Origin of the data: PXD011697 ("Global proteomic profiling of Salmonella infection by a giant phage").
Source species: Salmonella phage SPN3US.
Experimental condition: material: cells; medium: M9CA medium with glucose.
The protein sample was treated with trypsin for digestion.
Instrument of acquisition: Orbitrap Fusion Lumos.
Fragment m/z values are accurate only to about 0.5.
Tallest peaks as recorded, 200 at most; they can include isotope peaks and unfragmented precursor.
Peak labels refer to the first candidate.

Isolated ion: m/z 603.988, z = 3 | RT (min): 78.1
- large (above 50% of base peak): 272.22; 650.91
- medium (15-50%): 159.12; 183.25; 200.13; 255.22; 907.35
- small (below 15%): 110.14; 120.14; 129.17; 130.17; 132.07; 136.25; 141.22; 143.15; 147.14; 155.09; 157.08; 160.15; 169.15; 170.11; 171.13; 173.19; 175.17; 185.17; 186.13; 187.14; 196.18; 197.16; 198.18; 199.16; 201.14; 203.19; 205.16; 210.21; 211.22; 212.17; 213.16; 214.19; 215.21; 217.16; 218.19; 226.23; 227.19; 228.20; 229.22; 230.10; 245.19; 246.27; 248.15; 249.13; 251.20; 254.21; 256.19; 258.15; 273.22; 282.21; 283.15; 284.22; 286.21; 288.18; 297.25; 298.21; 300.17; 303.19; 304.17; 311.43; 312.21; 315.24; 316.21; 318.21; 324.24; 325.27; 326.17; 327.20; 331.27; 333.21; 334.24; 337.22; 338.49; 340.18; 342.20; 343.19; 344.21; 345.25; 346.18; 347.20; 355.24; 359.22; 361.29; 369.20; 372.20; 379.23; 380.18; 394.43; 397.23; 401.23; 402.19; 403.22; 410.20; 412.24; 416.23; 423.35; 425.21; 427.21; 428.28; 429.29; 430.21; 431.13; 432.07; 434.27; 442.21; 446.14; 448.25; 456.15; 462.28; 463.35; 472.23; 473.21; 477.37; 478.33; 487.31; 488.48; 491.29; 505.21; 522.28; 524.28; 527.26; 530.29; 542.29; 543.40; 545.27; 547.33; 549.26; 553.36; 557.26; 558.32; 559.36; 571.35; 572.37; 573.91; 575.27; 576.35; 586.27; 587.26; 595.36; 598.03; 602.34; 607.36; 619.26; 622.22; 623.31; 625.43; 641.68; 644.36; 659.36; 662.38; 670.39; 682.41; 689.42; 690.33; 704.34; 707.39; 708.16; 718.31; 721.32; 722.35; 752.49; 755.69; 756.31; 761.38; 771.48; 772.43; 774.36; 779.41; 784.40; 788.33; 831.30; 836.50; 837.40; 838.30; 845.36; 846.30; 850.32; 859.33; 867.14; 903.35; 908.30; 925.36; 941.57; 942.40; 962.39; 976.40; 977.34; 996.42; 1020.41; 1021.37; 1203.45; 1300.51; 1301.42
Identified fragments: imm W = 159.12; y1 = 175.17; a2 = 272.22; b2 = 300.17; y3 = 359.22; b3 = 397.23; y12^3 = 434.27; y4 = 522.28; b11-H2O^2 = 571.35; y12^2 = 650.91; b7 = 721.32; y6 = 788.33; y7 = 845.36; y7 M+1 = 846.30; y8 = 976.40; y8 M+1 = 977.34; y11 = 1203.45; y12 = 1300.51; y12 M+1 = 1301.42
Candidate peptides:
1) WLPLPGGLMGHEYLAR - 99%
Modified residues: none
Share of listed intensity explained: 29%
Bond coverage: 11 of 15
Measured neutral mass: 1808.942 Da
Stretches of unproven order: W1-L2, H11-E12, L14-A15